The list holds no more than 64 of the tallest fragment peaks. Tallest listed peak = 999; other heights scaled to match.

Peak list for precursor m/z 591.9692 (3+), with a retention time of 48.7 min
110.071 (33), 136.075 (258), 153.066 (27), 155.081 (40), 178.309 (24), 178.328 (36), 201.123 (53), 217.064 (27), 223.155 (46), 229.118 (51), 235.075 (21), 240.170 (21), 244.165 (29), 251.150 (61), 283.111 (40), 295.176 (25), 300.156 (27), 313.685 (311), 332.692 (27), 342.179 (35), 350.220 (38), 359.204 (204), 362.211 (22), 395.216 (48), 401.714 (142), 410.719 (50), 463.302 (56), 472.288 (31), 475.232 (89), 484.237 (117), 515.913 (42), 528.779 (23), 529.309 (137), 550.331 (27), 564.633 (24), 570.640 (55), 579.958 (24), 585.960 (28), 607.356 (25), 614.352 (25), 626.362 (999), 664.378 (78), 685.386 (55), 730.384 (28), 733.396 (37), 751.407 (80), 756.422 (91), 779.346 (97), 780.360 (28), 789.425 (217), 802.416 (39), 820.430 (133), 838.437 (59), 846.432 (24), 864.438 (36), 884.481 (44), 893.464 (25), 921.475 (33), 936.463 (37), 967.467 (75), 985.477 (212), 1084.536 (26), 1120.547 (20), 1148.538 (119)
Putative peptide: HIVLSGGSSM(+15.99)YPGLPSR [99%]
Chemical formula: C77H124N22O24S
Matched intensity: 78%
Order taken from the database: H1-I2, P15-R17
Fragment assignments: 626.362 y6, 313.685 y6++, 136.075 imm Y, 789.425 y7, 985.477 b10, 359.204 y3, 529.309 y5, 820.430 b9-H2O, 1148.538 b11, 484.237 b10-H2O++, 751.407 b8, 664.378 b7, 967.467 b10-H2O, 251.150 b2, 838.437 b9, 463.302 b4, 570.640 prec-CH4SO+++, 201.123 internal LS, 410.719 b9-H2O++, 395.216 y7++, 223.155 a2, 155.081 internal PG, 350.220 b3, 936.463 y8, 733.396 b8-H2O, 342.179 y3-NH3, 110.071 imm H, 921.475 b10-CH4SO, 472.288 y4, 585.960 prec-H2O+++, 332.692 b7++, 550.331 b5, 217.064 internal SM(+15.99)-H2O, 1084.536 b11-CH4SO, 607.356 b6, 295.176 b6-H2O++, 235.075 internal SM(+15.99), 1120.547 a11

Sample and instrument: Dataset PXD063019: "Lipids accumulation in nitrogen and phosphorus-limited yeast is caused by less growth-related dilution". The study covers Yarrowia lipolytica and Rhodotorula toruloides. Recorded for this sample: strain: IFO0880; material: cells; method: label-free data-dependent acquisition, Orbitrap Fusion Lumos. The proteins had been digested by trypsin. The technique used to fragment the peptides was HCD.